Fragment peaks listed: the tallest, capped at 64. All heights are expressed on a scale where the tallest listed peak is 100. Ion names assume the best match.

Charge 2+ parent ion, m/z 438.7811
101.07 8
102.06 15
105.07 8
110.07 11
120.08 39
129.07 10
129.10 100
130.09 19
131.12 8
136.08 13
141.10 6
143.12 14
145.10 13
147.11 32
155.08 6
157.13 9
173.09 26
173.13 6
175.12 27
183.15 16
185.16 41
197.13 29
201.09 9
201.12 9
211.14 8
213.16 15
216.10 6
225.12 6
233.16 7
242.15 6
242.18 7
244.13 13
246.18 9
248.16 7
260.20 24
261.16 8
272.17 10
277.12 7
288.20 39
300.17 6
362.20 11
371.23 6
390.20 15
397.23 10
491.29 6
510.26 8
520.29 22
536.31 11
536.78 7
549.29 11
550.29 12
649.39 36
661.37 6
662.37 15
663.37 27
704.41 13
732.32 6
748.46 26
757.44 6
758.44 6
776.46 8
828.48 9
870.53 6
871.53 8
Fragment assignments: 147.11 is y_1; 260.20 is y_2; 536.31 is y_4; 649.39 is y_5; 748.46 is y_6; 129.10 is y_1-H2O; 130.09 is y_1-NH3; 242.18 is y_2-H2O; 371.23 is y_3-H2O; 211.14 is b_2-NH3; 390.20 is internal LFE; 102.06 is immonium E; 120.08 is immonium F
Peptide: KVLFELK
Match confidence: 0.99
Also possible: none found
Chemical formula: C43H73N9O10
Calculated monoisotopic mass: 875.5480 Da
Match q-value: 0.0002
Precursor neutral mass: 875.548 Da
Order not fixed by the main ion series: F4-E5

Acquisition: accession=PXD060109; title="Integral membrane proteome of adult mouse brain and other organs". The biological source of the sample is Mus musculus. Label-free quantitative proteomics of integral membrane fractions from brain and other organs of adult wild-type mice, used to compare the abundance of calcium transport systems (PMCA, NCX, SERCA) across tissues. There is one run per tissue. The proteins underwent trypsin digestion.